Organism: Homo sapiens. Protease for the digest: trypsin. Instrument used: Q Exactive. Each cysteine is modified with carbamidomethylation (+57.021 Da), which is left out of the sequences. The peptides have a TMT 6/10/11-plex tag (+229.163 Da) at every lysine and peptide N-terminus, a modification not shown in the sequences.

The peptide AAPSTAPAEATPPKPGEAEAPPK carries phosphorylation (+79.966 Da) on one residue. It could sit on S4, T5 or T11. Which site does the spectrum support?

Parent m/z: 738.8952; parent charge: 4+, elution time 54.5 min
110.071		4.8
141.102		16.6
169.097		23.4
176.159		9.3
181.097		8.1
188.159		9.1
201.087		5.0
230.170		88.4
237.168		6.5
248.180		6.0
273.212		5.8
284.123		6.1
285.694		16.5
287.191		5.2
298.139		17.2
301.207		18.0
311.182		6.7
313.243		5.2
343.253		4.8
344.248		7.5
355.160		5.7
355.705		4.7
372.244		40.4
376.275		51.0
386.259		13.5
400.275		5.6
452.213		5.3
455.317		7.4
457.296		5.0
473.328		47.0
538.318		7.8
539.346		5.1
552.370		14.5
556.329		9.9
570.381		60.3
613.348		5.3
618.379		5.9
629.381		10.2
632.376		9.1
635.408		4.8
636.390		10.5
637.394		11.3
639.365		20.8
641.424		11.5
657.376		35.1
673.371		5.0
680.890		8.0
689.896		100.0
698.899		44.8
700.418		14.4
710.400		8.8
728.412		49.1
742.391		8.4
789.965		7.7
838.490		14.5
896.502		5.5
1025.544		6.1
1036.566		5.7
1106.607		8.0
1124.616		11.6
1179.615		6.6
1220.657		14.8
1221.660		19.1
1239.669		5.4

Evidence: b5 at 657.376, b6 at 728.412 and y17(3+) at 742.391. Fits T11. Does not fit T5. For b4 at 556.329, b5 at 657.376 and b6 at 728.412, T11 gives a match and placement on S4 gives none. It is on T11, making the peptide AAPSTAPAEAT(ph)PPKPGEAEAPPK.

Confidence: very strong
Matched peaks: int. AP-CO (141.102); int. AP (169.097); int. AE (201.087); cleaved tag (230.170); y2(2+) (237.168); a1 (273.212); int. PGE (284.123); y3(2+) (285.694); int. PAE (298.139); b1 (301.207); a2 (344.248); int. PGEA (355.160); b2 (372.244); y1 (376.275); y2-H2O (455.317); y2 (473.328); b4-H2O (538.318); y3-H2O (552.370); b4 (556.329); y3 (570.381); a5 (629.381); b5-H2O (639.365); y4 (641.424); b5 (657.376); a6 (700.418); b6-H2O (710.400); b6 (728.412); y17(3+) (742.391); y11(2+) (789.965); y12(2+) (838.490); b8 (896.502); b9 (1025.544); y9-H2O (1106.607); y9 (1124.616); b11-H3PO4 (1179.615)